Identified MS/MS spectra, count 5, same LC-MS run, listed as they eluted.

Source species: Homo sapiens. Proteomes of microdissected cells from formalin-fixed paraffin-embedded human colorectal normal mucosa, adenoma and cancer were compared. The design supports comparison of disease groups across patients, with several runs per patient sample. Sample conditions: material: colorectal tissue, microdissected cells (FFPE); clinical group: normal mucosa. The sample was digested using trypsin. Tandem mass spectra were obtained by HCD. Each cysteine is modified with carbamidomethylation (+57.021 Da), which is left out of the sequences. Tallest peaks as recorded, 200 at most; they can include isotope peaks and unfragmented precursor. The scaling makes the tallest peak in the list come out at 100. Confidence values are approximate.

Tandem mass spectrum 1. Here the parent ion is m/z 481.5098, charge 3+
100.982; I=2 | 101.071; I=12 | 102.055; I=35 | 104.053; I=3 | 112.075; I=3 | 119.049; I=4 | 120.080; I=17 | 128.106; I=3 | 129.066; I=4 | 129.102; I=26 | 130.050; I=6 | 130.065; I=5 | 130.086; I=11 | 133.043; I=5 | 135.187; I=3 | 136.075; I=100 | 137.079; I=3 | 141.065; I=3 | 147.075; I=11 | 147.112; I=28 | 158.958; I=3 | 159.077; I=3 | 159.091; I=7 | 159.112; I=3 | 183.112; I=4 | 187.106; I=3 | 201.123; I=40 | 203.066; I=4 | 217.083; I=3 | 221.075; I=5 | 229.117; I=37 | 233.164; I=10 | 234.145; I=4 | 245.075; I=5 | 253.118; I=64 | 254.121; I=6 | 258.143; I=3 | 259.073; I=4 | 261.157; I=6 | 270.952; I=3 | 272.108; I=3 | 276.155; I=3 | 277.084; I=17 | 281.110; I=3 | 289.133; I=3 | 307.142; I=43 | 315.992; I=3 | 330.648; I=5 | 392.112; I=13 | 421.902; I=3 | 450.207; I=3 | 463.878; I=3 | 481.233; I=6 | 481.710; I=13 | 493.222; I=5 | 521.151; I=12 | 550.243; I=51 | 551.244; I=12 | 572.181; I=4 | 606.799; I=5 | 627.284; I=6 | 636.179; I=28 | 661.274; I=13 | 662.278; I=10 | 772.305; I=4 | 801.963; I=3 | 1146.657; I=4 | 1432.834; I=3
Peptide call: M(ox)EDEDEQGWCK
Match confidence: 99%
Peak assignments: [(101.071, "imm. Q"), (102.055, "imm. E"), (104.053, "imm. M"), (129.102, "y1-H2O"), (130.086, "y1-NH3"), (133.043, "imm. C(cam)"), (147.112, "y1"), (159.091, "imm. W"), (259.073, "b2-H2O"), (277.084, "b2"), (289.133, "y2-H2O"), (307.142, "y2"), (392.112, "b3"), (493.222, "y3"), (521.151, "b4"), (550.243, "y4"), (551.244, "y4 M+1"), (572.181, "b5-CH4SO"), (636.179, "b5"), (661.274, "y5-NH3"), (662.278, "y5-NH3 M+1")]

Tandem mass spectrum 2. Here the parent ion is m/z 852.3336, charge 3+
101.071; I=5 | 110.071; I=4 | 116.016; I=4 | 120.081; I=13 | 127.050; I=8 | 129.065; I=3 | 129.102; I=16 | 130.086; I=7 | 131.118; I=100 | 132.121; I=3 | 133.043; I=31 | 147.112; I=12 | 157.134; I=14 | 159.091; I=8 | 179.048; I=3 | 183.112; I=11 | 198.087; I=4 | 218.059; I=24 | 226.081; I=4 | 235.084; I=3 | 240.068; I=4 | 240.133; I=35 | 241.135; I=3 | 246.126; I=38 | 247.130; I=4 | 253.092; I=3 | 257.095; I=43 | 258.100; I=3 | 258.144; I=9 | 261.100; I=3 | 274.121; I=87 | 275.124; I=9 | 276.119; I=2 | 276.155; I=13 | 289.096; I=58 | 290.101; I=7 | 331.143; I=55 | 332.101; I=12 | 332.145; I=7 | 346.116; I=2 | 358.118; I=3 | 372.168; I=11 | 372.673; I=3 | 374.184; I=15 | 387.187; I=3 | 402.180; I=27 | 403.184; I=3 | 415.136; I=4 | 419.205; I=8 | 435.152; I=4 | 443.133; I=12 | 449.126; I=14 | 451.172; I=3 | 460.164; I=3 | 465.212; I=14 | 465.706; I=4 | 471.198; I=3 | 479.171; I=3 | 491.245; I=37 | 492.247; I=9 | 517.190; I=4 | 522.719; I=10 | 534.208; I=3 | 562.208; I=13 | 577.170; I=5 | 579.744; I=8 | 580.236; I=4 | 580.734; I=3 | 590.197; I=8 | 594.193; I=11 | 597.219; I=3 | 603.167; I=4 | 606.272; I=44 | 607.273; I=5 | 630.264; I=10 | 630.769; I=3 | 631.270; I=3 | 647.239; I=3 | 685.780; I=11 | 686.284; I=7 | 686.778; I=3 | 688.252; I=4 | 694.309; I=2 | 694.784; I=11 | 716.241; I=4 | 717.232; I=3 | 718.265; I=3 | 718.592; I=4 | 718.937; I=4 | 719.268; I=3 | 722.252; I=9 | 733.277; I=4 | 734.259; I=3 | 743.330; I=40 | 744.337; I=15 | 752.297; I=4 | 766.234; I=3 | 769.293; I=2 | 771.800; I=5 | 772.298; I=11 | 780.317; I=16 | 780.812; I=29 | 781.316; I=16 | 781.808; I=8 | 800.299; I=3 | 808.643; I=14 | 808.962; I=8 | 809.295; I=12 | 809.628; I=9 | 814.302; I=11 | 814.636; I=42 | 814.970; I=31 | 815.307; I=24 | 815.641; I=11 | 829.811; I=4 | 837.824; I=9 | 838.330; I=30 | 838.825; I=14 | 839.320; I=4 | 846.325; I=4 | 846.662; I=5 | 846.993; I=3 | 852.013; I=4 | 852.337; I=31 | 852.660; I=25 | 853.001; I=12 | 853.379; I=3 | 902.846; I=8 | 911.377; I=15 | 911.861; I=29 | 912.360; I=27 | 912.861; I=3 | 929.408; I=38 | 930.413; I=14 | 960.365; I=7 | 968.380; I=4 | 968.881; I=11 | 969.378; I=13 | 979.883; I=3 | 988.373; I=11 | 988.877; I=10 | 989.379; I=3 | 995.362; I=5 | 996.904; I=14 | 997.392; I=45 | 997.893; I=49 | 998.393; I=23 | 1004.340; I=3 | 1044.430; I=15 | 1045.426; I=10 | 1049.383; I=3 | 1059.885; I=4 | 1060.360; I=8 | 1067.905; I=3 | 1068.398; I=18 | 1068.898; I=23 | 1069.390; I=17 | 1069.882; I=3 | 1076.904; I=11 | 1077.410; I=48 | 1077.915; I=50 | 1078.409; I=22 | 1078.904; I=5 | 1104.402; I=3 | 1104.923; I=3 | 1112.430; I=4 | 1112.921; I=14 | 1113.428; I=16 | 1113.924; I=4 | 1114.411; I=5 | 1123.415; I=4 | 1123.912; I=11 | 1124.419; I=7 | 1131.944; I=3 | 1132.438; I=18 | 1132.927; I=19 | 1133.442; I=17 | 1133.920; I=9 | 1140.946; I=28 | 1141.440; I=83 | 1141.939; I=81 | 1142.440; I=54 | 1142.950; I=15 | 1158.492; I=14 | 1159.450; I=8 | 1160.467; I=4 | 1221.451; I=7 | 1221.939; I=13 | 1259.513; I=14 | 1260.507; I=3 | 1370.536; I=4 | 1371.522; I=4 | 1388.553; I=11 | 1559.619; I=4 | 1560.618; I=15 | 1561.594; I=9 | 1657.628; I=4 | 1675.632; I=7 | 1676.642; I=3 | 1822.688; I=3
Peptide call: LCGACGNFDGDQ(deam)TNDWHDSQEK
Match confidence: 99%
Peak assignments: [(101.071, "imm. Q"), (110.071, "imm. H"), (120.081, "imm. F"), (129.065, "GA internal"), (129.102, "y1-H2O"), (130.086, "y1-NH3"), (133.043, "imm. C(cam)"), (147.112, "y1"), (159.091, "imm. W"), (218.059, "CG internal"), (246.126, "y4^2+"), (253.092, "HD internal"), (258.144, "y2-H2O"), (274.121, "b2"), (275.124, "b2 M+1"), (276.155, "y2"), (289.096, "CGA internal"), (290.101, "CGA internal M+1"), (331.143, "b3"), (332.101, "CGN internal"), (332.145, "b3 M+1"), (346.116, "GACG internal"), (372.168, "y6^2+"), (372.673, "y6^2+ M+1"), (374.184, "a4"), (387.187, "y3-NH3"), (402.180, "b4"), (403.184, "b4 M+1"), (435.152, "FDGD internal"), (449.126, "CGAC internal"), (460.164, "DQ(deam)TN internal"), (465.212, "y7^2+"), (479.171, "CGNF internal"), (491.245, "y4"), (492.247, "y4 M+1"), (522.719, "y8^2+"), (562.208, "b5"), (579.744, "y9^2+"), (606.272, "y5"), (607.273, "y5 M+1"), (630.264, "y10^2+"), (630.769, "y10^2+ M+1"), (631.270, "y10^2+ M+2"), (685.780, "y11-H2O^2+"), (686.284, "y11-H2O^2+ M+1"), (694.784, "y11^2+"), (716.241, "b7-NH3"), (733.277, "b7"), (743.330, "y6"), (744.337, "y6 M+1"), (752.297, "y12^2+"), (771.800, "y13-H2O^2+"), (772.298, "y13-NH3^2+"), (780.812, "y13^2+"), (781.316, "y13^2+ M+1"), (814.636, "y21^3+"), (814.970, "y21^3+ M+1"), (815.307, "y21^3+ M+2"), (815.641, "y21^3+ M+3"), (829.811, "y14-NH3^2+"), (838.330, "y14^2+"), (838.825, "y14^2+ M+1"), (839.320, "y14^2+ M+2"), (846.325, "p-H2O^3+"), (846.662, "p-H2O^3+ M+1"), (846.993, "p-H2O^3+ M+2"), (852.337, "p^3+"), (902.846, "y15-H2O^2+"), (911.861, "y15^2+"), (912.360, "y15^2+ M+1"), (912.861, "y15^2+ M+2"), (929.408, "y7"), (930.413, "y7 M+1"), (960.365, "y16-NH3^2+"), (968.881, "y16^2+"), (969.378, "y16^2+ M+1"), (988.373, "y17-H2O^2+"), (988.877, "y17-H2O^2+ M+1"), (989.379, "y17-H2O^2+ M+2"), (995.362, "b9"), (997.392, "y17^2+"), (997.893, "y17^2+ M+1"), (998.393, "y17^2+ M+2"), (1044.430, "y8"), (1045.426, "y8 M+1"), (1068.398, "y18-H2O^2+"), (1068.898, "y18-H2O^2+ M+1"), (1077.410, "y18^2+"), (1077.915, "y18^2+ M+1"), (1078.409, "y18^2+ M+2"), (1078.904, "y18^2+ M+3"), (1104.402, "y19-NH3^2+"), (1112.921, "y19^2+"), (1113.428, "y19^2+ M+1"), (1113.924, "y19^2+ M+2"), (1132.438, "y20-H2O^2+"), (1141.440, "y20^2+"), (1141.939, "y20^2+ M+1"), (1142.440, "y20^2+ M+2"), (1142.950, "y20^2+ M+3"), (1158.492, "y9"), (1221.451, "y21^2+"), (1259.513, "y10"), (1260.507, "y10 M+1"), (1371.522, "y11-NH3"), (1388.553, "y11"), (1560.618, "y13"), (1657.628, "y14-H2O"), (1675.632, "y14"), (1676.642, "y14 M+1"), (1822.688, "y15")]

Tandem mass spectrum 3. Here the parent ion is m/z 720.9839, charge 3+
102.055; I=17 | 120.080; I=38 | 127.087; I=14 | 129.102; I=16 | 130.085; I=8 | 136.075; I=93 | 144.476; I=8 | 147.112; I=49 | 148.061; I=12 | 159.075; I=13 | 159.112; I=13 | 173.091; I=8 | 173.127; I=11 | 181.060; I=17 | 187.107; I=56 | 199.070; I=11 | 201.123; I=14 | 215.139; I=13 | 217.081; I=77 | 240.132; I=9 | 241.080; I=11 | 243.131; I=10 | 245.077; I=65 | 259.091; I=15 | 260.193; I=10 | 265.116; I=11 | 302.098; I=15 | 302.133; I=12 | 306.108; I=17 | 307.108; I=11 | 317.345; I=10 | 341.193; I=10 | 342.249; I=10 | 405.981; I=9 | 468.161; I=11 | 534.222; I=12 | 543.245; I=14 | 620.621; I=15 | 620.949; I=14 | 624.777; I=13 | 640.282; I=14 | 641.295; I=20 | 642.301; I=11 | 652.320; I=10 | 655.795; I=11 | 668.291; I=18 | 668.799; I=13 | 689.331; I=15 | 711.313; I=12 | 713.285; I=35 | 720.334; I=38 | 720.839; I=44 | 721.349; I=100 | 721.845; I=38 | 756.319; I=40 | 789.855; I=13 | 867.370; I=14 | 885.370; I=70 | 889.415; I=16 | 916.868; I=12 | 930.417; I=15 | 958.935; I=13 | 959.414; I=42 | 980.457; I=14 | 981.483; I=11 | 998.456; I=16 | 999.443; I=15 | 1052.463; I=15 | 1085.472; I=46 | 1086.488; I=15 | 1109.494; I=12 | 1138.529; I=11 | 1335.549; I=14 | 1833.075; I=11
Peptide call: DEGPNAEISYSIEDGNEHGK
Match confidence: 99%
Peak assignments: [(102.055, "imm. E"), (129.102, "y1-H2O"), (130.085, "y1-NH3"), (136.075, "imm. Y"), (147.112, "y1"), (173.127, "IS-CO internal"), (187.107, "y2-NH3"), (201.123, "IS internal"), (215.139, "EI-CO internal"), (217.081, "a2"), (243.131, "EI internal"), (245.077, "b2"), (302.098, "b3"), (341.193, "y3"), (543.245, "y10^2+"), (620.621, "y17^3+"), (624.777, "y11^2+"), (641.295, "y6"), (642.301, "y6 M+1"), (668.291, "y12^2+"), (713.285, "b7"), (756.319, "y7"), (867.370, "y8-H2O"), (885.370, "y8"), (930.417, "y17^2+"), (958.935, "y18^2+"), (980.457, "y9-H2O"), (998.456, "y9"), (1085.472, "y10")]

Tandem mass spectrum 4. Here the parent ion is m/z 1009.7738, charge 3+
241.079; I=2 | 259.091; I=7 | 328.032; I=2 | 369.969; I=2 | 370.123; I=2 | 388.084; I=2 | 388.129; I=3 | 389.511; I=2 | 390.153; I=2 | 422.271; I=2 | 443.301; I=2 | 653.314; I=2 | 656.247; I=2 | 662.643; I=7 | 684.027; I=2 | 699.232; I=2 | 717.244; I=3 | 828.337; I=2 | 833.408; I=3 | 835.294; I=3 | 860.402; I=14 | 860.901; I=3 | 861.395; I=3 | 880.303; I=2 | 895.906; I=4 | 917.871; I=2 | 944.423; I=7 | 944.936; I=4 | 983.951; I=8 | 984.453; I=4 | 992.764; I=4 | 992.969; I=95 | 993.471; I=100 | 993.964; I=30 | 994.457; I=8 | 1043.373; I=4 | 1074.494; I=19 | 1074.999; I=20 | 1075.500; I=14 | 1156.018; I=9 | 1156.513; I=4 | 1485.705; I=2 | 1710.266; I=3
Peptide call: EEEEEAYYPPAPPPYSETDSQASRER
Match confidence: 90%
Peak assignments: [(241.079, "b2-H2O"), (259.091, "b2"), (370.123, "b3-H2O"), (388.129, "b3"), (699.232, "b6-H2O"), (717.244, "b6"), (833.408, "y7"), (860.402, "y15^2+"), (860.901, "y15^2+ M+1"), (861.395, "y15^2+ M+2"), (880.303, "b7"), (895.906, "y16^2+"), (944.423, "y17^2+"), (983.951, "y18-H2O^2+"), (984.453, "y18-H2O^2+ M+1"), (992.969, "y18^2+"), (993.471, "y18^2+ M+1"), (993.964, "y18^2+ M+2"), (994.457, "y18^2+ M+3"), (1043.373, "b8"), (1074.494, "y19^2+"), (1074.999, "y19^2+ M+1"), (1075.500, "y19^2+ M+2"), (1156.018, "y20^2+"), (1156.513, "y20^2+ M+1")]

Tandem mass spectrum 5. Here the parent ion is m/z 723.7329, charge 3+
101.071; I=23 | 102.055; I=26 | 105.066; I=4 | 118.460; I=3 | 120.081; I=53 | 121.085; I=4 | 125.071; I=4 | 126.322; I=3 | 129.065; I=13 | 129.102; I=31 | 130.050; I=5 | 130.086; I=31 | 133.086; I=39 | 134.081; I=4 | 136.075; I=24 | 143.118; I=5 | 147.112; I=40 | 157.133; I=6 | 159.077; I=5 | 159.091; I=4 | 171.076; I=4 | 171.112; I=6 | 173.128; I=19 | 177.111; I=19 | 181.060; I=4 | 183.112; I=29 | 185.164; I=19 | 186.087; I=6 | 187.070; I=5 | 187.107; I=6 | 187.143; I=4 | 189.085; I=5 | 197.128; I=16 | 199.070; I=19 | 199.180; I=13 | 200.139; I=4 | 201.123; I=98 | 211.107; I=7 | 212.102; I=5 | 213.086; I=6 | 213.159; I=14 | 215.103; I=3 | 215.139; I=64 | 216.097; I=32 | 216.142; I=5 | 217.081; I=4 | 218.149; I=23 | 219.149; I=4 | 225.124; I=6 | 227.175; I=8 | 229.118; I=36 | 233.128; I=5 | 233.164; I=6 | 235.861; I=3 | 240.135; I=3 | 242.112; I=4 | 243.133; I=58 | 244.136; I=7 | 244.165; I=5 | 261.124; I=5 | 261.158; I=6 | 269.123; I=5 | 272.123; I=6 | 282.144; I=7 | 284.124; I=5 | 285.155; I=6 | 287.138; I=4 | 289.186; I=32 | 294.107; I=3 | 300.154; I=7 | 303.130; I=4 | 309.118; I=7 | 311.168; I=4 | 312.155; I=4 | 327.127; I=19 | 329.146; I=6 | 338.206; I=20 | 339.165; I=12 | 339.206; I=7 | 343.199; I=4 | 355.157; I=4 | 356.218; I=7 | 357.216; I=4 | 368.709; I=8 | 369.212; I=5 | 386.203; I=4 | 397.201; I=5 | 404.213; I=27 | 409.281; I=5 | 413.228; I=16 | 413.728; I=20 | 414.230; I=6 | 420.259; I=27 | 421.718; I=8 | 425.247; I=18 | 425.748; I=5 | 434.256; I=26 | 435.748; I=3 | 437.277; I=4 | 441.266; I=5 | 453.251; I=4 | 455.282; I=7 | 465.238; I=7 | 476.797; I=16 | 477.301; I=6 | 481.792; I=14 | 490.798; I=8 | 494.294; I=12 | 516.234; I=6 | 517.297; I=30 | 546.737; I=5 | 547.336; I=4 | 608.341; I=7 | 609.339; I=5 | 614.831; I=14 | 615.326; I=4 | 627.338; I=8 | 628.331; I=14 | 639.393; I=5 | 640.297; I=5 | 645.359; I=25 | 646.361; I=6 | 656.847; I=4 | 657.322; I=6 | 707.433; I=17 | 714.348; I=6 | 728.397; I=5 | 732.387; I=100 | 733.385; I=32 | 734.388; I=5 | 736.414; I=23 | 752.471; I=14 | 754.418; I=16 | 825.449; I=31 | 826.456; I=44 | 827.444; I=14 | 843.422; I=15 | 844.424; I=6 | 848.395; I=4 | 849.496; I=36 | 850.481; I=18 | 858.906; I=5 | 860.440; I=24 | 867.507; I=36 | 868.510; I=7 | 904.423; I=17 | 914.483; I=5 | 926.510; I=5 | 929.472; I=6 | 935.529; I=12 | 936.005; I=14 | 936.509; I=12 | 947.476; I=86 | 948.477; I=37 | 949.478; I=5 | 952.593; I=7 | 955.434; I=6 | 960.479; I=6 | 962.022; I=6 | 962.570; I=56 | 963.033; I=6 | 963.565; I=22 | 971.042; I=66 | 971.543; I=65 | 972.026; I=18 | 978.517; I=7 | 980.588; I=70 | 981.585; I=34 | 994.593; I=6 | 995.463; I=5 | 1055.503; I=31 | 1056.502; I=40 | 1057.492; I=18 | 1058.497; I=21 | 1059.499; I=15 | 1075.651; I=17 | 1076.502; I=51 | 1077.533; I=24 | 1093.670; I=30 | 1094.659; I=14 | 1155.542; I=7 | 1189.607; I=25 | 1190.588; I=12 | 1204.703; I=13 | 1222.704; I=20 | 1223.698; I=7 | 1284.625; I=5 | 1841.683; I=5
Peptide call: EVAGLRQLLLESQSQLDAAK
Match confidence: 99%
Peak assignments: [(101.071, "imm. Q"), (102.055, "a1"), (129.065, "AG internal"), (129.102, "y1-H2O"), (130.086, "y1-NH3"), (143.118, "VA-CO internal"), (147.112, "y1"), (159.077, "DA-CO internal"), (171.112, "VA internal"), (187.070, "DA internal"), (189.085, "ES-CO internal"), (199.070, "ES-H2O internal"), (199.180, "LL-CO internal"), (200.139, "y2-H2O"), (201.123, "a2"), (211.107, "b2-H2O"), (215.139, "LE-CO internal"), (216.097, "SQ internal"), (216.142, "LE-CO internal M+1"), (217.081, "ES internal"), (218.149, "y2"), (225.124, "LE-H2O internal"), (227.175, "LL internal"), (229.118, "b2"), (243.133, "LE internal"), (244.136, "LE internal M+1"), (282.144, "b3-H2O"), (289.186, "y3"), (300.154, "b3"), (303.130, "SQS internal"), (338.206, "LLE-H2O internal"), (339.165, "b4-H2O"), (356.218, "LLE internal"), (368.709, "b7-H2O^2+"), (369.212, "b7-H2O^2+ M+1"), (386.203, "y4-H2O"), (404.213, "y4"), (421.718, "y8-H2O^2+"), (425.247, "b8-H2O^2+"), (425.748, "b8-H2O^2+ M+1"), (434.256, "b8^2+"), (465.238, "y9-H2O^2+"), (481.792, "b9-H2O^2+"), (490.798, "b9^2+"), (517.297, "y5"), (547.336, "b10^2+"), (627.338, "y6-H2O"), (628.331, "y6-NH3"), (645.359, "y6"), (646.361, "y6 M+1"), (732.387, "y7"), (733.385, "y7 M+1"), (734.388, "y7 M+2"), (736.414, "b7-H2O"), (754.418, "b7"), (843.422, "y8-NH3"), (844.424, "y8-NH3 M+1"), (849.496, "b8-H2O"), (860.440, "y8"), (867.507, "b8"), (868.510, "b8 M+1"), (926.510, "y17-H2O^2+"), (929.472, "y9-H2O"), (935.529, "y17^2+"), (947.476, "y9"), (948.477, "y9 M+1"), (949.478, "y9 M+2"), (952.593, "a9"), (962.570, "b9-H2O"), (971.042, "y18^2+"), (971.543, "y18^2+ M+1"), (980.588, "b9"), (981.585, "b9 M+1"), (1058.497, "y10-H2O"), (1059.499, "y10-H2O M+1"), (1075.651, "b10-H2O"), (1093.670, "b10"), (1189.607, "y11"), (1204.703, "b11-H2O"), (1222.704, "b11"), (1223.698, "b11 M+1")]